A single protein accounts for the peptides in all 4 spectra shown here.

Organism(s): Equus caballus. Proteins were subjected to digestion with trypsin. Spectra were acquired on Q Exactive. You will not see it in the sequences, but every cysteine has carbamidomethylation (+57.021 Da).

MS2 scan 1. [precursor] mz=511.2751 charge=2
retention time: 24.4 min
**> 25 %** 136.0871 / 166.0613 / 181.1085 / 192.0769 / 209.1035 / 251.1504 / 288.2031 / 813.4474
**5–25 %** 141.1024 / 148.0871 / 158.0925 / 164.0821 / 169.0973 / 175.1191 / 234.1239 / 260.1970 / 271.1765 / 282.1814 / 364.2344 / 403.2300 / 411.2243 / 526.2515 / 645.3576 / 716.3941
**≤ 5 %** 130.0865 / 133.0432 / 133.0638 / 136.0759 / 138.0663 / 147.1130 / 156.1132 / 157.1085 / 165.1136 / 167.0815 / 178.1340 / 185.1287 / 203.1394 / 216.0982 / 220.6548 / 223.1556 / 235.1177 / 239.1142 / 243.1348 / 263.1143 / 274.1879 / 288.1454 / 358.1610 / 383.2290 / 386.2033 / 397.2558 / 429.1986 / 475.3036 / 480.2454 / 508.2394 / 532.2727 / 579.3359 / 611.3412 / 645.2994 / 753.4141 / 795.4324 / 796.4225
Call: AHPALEDLR (near certain)
Explained peaks:
mz,ion
209.1035,b(2)
288.2031,y(2)
813.4474,y(7)
181.1085,a(2)
175.1191,y(1)
169.0973,internal PA
526.2515,internal PALED
716.3941,y(6)
141.1024,internal PA-CO
403.2300,y(3)
645.3576,y(5)
282.1814,internal PAL
271.1765,y(2)-NH3
411.2243,internal PALE
158.0925,y(1)-NH3
358.1610,internal LED
796.4225,y(7)-NH3
235.1177,internal HP
532.2727,y(4)
185.1287,internal AL
795.4324,y(7)-H2O
386.2033,y(3)-NH3
288.1454,b(3)-H2O
429.1986,internal ALED
243.1348,internal LE
157.1085,y(1)-H2O

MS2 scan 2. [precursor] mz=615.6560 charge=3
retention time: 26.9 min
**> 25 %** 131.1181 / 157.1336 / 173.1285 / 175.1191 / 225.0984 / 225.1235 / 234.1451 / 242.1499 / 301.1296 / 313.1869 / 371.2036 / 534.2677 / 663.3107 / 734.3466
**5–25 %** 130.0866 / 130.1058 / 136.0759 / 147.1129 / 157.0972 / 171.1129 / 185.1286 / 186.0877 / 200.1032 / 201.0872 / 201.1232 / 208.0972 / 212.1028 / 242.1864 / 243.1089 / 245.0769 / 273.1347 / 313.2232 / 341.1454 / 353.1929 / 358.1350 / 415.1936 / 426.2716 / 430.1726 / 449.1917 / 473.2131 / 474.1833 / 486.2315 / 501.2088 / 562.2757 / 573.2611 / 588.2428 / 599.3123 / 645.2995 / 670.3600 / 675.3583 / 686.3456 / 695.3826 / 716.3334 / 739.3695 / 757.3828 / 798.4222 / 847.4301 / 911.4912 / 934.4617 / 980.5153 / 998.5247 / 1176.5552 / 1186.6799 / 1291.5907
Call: LQALKDGGGASLAEYHSK (near certain)
Explained peaks:
mz,ion
242.1499,b(2)
734.3466,y(6)
313.1869,b(3)
371.2036,y(3)
173.1285,internal SL-CO
534.2677,y(4)
157.1336,internal AL-CO
225.1235,b(2)-NH3
301.1296,internal YH
663.3107,y(5)
225.0984,internal HS
234.1451,y(2)
1291.5907,y(13)
201.1232,internal SL
185.1286,internal AL
934.4617,y(8)
353.1929,y(3)-H2O
501.2088,internal AEYH
847.4301,y(7)
136.0759,imm Y
430.1726,internal EYH
242.1864,internal LK
716.3334,y(6)-H2O
645.2995,y(5)-H2O
980.5153,b(11)-H2O
313.2232,internal ALK
147.1129,y(1)
130.0866,y(1)-NH3
998.5247,b(11)
273.1347,internal YH-CO
1176.5552,y(12)
426.2716,b(4)
201.0872,internal AE
243.1089,internal GGGA
200.1032,internal QA
186.0877,internal GGA
911.4912,b(10)

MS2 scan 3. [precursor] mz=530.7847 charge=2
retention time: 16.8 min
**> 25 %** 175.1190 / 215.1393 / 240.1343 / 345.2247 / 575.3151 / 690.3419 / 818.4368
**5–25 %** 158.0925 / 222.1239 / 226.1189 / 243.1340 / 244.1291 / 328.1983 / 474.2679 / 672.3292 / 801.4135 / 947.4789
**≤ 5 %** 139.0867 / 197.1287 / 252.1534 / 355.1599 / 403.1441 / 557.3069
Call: LEKDTEGLR (near certain)
Explained peaks:
mz,ion
690.3419,y(6)
575.3151,y(5)
215.1393,a(2)
818.4368,y(7)
345.2247,y(3)
175.1190,y(1)
947.4789,y(8)
243.1340,b(2)
474.2679,y(4)
158.0925,y(1)-NH3
672.3292,y(6)-H2O
328.1983,y(3)-NH3
244.1291,internal KD
801.4135,y(7)-NH3
403.1441,internal DTEG
557.3069,y(5)-H2O

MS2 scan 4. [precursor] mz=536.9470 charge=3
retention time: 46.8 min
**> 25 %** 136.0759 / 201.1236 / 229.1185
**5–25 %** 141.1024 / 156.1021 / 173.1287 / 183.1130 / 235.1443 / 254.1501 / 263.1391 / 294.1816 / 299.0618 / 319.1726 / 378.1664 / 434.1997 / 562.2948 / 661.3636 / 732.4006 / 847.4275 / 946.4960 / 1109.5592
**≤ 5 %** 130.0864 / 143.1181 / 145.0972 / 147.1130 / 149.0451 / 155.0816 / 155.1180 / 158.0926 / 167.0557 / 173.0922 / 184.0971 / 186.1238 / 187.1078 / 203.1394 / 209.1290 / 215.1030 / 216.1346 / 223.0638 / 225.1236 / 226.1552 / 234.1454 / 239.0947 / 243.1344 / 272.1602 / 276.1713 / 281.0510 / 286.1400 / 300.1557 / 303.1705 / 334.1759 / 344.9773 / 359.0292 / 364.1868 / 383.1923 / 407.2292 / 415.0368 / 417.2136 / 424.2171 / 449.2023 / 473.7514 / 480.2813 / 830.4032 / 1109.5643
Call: DLATVYVDAVKDSGR (near certain)
Explained peaks:
mz,ion
201.1236,a(2)
136.0759,imm Y
229.1185,b(2)
319.1726,y(3)
847.4275,y(8)
235.1443,internal VY-CO
732.4006,y(7)
562.2948,y(5)
946.4960,y(9)
1109.5592,y(10)
263.1391,internal VY
434.1997,y(4)
661.3636,y(6)
378.1664,internal YVD
173.0922,internal AT
286.1400,internal VDA
300.1557,b(3)
155.0816,internal AT-H2O
145.0972,internal AT-CO
364.1868,internal TVY
383.1923,b(4)-H2O
272.1602,a(3)
449.2023,internal YVDA
187.1078,internal VD-CO
158.0926,y(1)-NH3
215.1030,internal VD
830.4032,y(8)-NH3
424.2171,y(8)++
473.7514,y(9)++

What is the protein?
Apolipoprotein A-I (APOA1, A0A9L0RR06).

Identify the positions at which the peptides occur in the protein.
DLATVYVDAVKDSGR (36-50), LEKDTEGLR (98-106), LQALKDGGGASLAEYHSK (186-203), AHPALEDLR (215-223).

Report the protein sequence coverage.
The protein has 251 residues and they cover 51 of them (20%).